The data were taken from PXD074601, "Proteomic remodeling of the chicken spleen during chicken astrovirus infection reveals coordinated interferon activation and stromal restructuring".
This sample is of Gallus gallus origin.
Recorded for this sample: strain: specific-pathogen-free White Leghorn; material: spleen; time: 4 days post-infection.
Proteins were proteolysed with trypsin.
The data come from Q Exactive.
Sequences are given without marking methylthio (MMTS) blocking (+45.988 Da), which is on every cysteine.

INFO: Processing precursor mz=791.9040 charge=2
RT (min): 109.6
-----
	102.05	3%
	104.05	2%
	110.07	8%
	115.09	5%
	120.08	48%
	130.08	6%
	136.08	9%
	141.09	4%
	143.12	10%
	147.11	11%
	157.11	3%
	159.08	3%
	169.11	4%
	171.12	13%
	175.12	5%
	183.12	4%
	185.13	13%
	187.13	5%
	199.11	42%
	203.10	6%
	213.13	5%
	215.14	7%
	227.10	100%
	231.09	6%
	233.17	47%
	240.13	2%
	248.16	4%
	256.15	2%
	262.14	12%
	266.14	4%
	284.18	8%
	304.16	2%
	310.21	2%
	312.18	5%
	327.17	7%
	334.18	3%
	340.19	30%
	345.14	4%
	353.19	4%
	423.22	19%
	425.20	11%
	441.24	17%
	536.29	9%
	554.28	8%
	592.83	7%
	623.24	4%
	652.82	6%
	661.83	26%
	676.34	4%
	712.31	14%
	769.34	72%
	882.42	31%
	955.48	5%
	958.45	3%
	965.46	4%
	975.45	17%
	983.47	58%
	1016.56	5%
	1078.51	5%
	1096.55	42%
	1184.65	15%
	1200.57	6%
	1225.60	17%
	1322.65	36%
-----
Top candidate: FIPEITIGGTEYDK (confidence 99%)
Molecular formula: C73H111N15O24; Mass error: +0.5 ppm; Matched intensity: 71%; Cleavages seen: 10 of 13
Fragment ions: F immonium = 120.08, Y immonium = 136.08, y1 = 147.11, int PE-CO = 199.11, int IT = 215.14, int PE = 227.10, a2 = 233.17, y2 = 262.14, int IPE = 340.19, int GGTE = 345.14, y3 = 425.20, int PEIT = 441.24, y12-H2O²⁺ = 652.82, y12²⁺ = 661.83, y6 = 712.31, y7 = 769.34, y8 = 882.42, y9-H2O = 965.46, y9 = 983.47, y10 = 1096.55, y11 = 1225.60, y12 = 1322.65